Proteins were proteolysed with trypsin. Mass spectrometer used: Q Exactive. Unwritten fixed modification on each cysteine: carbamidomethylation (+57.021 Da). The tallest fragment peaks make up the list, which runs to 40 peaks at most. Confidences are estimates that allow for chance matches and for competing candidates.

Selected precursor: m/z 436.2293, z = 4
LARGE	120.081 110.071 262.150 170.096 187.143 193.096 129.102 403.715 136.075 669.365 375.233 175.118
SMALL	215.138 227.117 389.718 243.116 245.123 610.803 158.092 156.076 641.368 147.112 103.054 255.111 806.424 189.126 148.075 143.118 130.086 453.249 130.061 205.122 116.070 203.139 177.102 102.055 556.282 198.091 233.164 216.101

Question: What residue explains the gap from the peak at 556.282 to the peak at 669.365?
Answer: The residue matching the gap of 113.083 is leucine or isoleucine (L/I), residue mass 113.084.

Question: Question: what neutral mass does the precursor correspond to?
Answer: Taking the proton mass 1.00728 off the m/z and then multiplying by 4 gives 1740.888 Da.

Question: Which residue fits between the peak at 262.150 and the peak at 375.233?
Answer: The separation is 113.083, consistent with leucine or isoleucine (L/I) at residue mass 113.084.

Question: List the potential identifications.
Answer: ERQAALHVAEDFISR (99%)

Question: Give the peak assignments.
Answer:
- 175.118: y1
- 262.150: y2
- 375.233: y3
- 556.282: b5
- 669.365: b6
- 806.424: b7
- 403.715: b7^2
- 453.249: b8^2
- 610.803: b11^2
- 158.092: y1-17
- 245.123: y2-17
- 102.055: a1
- 641.368: a6
- 110.071: imm(H)
- 120.081: imm(F)

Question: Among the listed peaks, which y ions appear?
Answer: y1, y2 and y3.

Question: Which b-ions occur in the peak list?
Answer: b5, b6, b7, b8 and b11.

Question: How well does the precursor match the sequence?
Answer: m/z (calc) = 436.2300; error = -1.5 ppm.